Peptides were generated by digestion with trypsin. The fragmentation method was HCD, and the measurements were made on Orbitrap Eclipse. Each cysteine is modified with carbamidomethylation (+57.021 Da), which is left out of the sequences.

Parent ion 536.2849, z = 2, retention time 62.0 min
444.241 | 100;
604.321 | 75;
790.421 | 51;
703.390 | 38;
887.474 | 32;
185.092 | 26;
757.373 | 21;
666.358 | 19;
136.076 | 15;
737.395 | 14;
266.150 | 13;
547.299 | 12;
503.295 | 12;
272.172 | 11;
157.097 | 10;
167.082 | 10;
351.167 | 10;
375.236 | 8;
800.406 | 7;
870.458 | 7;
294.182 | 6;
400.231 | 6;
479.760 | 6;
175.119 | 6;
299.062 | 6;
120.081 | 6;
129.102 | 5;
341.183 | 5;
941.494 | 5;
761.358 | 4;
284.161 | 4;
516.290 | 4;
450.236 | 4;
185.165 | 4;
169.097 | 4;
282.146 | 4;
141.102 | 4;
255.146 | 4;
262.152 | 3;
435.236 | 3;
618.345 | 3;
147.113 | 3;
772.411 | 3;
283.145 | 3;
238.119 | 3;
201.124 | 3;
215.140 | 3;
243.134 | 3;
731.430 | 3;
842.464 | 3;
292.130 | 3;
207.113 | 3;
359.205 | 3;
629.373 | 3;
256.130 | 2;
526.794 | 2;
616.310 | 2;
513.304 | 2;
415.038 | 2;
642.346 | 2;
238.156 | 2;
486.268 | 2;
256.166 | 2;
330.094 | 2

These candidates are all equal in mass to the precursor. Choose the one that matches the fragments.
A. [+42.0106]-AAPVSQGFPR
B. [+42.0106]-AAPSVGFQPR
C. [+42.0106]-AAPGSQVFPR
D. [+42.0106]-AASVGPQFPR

The answer is B, [+42.0106]-AAPSVGFQPR.

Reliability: 0.99
Ion assignments: y(8)(2+) at 444.241, y(5) at 604.321, y(7) at 790.421, y(6) at 703.390, y(8) at 887.474, b(2) at 185.092, int. PSV-H2O at 266.150, y(4) at 547.299, y(2) at 272.172, a(2) at 157.097, b(2)-H2O at 167.082, b(4)-H2O at 351.167, y(3) at 400.231, y(9)(2+) at 479.760, y(1) at 175.119, imm F at 120.081, int. PSVG at 341.183, y(9)-NH3 at 941.494, int. PSV at 284.161, b(5)-H2O at 450.236, int. AP at 169.097, b(3) at 282.146, int. AP-CO at 141.102, y(2)-NH3 at 255.146, y(8)-H2O(2+) at 435.236, y(7)-H2O at 772.411, int. APS-H2O at 238.119, int. APS at 256.130, int. PSVGFQ at 616.310
Apparently also in the isolation window: KLEAAEDIAYQLSR/3 at m/z 536.29, with y(2) at 262.152, y(3) at 375.236, y(4) at 503.295, b(5) at 513.304, b(6) at 642.346, y(5) at 666.358, y(6) at 737.395, b(7) at 757.373, b(8) at 870.458